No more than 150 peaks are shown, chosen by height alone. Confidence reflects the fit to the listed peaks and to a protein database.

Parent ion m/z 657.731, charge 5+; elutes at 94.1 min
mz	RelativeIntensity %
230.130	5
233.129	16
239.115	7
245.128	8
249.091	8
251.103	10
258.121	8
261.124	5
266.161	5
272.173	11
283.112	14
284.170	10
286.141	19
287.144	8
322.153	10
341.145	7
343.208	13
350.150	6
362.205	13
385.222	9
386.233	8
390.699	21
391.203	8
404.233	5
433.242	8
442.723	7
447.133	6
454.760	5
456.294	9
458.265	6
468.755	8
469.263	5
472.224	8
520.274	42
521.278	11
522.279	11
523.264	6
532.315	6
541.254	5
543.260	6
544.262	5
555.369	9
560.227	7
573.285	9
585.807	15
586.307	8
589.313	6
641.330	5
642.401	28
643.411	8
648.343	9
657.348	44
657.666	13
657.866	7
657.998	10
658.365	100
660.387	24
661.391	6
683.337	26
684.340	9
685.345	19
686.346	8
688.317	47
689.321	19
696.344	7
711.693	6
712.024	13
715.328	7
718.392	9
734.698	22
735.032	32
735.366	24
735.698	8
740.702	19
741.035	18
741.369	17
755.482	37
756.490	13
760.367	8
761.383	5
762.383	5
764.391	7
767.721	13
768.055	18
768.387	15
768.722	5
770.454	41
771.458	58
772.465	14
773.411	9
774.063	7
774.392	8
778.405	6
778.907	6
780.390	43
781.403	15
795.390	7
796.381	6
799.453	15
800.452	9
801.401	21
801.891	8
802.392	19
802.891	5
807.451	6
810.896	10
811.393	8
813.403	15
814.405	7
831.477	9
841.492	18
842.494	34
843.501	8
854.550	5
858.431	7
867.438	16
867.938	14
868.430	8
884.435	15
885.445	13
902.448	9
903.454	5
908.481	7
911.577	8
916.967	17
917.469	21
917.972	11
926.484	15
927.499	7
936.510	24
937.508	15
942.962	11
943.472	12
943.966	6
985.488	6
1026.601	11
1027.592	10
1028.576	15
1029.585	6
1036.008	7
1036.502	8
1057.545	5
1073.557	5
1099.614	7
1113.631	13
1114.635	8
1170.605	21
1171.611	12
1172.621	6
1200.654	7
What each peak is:
m/z 362.205: y3 +SQK
m/z 433.242: y4 +A
m/z 520.274: y5 +S
m/z 683.337: y6 +Y
m/z 780.390: y7 +P
m/z 390.699: y7^2
m/z 589.313: b4
m/z 799.453: b6 +PL
m/z 936.510: b7 +H
m/z 468.755: b7^2
m/z 696.344: b11^2
m/z 760.367: b12^2 +Q
m/z 810.896: b13^2 +T
m/z 867.438: b14^2 +L
m/z 916.967: b15^2 +V
m/z 985.488: b16^2 +H
m/z 711.693: b17^3 +Y
m/z 740.702: b18^3 +S
m/z 762.383: y7-H2O
m/z 801.891: b13-H2O^2
m/z 802.392: b13-NH3^2
m/z 858.431: b14-H2O^2
m/z 771.458: a6
m/z 341.145: int PDQ
m/z 350.150: int HPD
m/z 385.222: int RVE
m/z 391.203: y7^2+i
m/z 521.278: y5+i
m/z 684.340: y6+i
m/z 712.024: b17^3+i
m/z 741.035: b18^3+i
m/z 741.369: b18^3+2i
m/z 772.465: a6+i
m/z 800.452: b6+i
m/z 802.891: b13-NH3^2+i
m/z 811.393: b13^2+i
m/z 867.938: b14^2+i
m/z 917.469: b15^2+i
m/z 917.972: b15^2+2i
m/z 937.508: b7+i
First choice: [+57.0215]-FRVEPLHPDQDQTLVHYSVWPYSASQK
Assignment confidence: tentative, 50%
Could also be: FRVE[+57.0215]PLHPDQDQTLVHYSVWPYSASQK, doubtful, 15%

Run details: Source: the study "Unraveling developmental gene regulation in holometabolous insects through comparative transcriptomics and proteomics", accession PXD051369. The biological source of the sample is Bombyx mori. Conditions of this sample: material: whole animal; time: egg, freshly laid (white); stage: egg. The sample was digested using trypsin. The instrument was Orbitrap Exploris 480, and the fragmentation method was HCD.